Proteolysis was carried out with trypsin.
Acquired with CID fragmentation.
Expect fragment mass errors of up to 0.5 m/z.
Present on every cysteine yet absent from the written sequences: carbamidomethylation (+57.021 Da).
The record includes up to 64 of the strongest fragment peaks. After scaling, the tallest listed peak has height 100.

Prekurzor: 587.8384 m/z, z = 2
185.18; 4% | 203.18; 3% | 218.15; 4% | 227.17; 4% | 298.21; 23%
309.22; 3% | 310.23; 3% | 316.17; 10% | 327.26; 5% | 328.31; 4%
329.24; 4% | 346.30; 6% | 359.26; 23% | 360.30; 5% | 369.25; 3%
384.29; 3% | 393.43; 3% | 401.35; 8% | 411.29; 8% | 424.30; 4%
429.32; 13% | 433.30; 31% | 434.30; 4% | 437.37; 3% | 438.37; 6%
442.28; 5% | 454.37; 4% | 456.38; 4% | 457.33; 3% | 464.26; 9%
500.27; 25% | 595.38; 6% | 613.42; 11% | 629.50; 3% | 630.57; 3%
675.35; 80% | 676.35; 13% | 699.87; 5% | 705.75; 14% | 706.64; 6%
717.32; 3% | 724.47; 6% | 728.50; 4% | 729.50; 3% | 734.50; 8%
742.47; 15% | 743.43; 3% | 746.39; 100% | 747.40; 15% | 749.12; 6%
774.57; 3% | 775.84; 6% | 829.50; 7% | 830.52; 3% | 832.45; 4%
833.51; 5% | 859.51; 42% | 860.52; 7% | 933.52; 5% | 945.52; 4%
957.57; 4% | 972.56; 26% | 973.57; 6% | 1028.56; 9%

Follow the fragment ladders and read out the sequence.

Neutral mass 1173.662 Da (precursor m/z 587.8384, 2+).

The y ions, taken from the C-terminus, build up from water plus a proton (19.018):
y2 218.15: +199.13 = a gap that could be A + K/Q
y3 346.30: +128.15 = K/Q
y4 433.30: +87.00 = S
y6 675.35: +242.05 = a gap that could be E + L/I, or K/Q + N
y7 746.39: +71.04 = A
y8 859.51: +113.12 = L/I
y9 972.56: +113.05 = L/I
MH+ minus the last y ion: 202.11 = a gap that could be A + M, or D + S, or T + T

Here is the b series, read from the N-terminus and starting from a proton (1.007):
b2 203.18: +202.17 = a gap that could be A + M, or D + S, or T + T
b3 316.17: +112.99 = L/I
b4 429.32: +113.15 = L/I
b5 500.27: +70.95 = A
b6 613.42: +113.15 = L/I
b7 742.47: +129.05 = E
b8 829.50: +87.03 = S
b9 957.57: +128.07 = K/Q
b10 1028.56: +70.99 = A
From the end of the b ladder to the whole peptide (MH+, less water): 128.10 = K/Q

Partial sequence: (202.17 Da)LLALES(K/Q)A(K/Q). Mass does not tell L from I, so L stands for either.

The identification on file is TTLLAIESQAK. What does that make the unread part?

- TT: calculated 202.095, observed 202.17
The peptide's calculated mass is 1173.661 Da.

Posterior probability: 0.99
Labelled peaks:
b2-H2O	185.18
b2	203.18
y2	218.15
b3-H2O	298.21
b3	316.17
y3	346.30
a4	401.35
b4-H2O	411.29
b4	429.32
y4	433.30
y4 isotope	434.30
b5	500.27
b6-H2O	595.38
b6	613.42
y6	675.35
y6 isotope	676.35
b7-H2O	724.47
y7-H2O	728.50
b7	742.47
b7 isotope	743.43
y7	746.39
y7 isotope	747.40
b8	829.50
b8 isotope	830.52
y8	859.51
y8 isotope	860.52
b9	957.57
y9	972.56
y9 isotope	973.57
b10	1028.56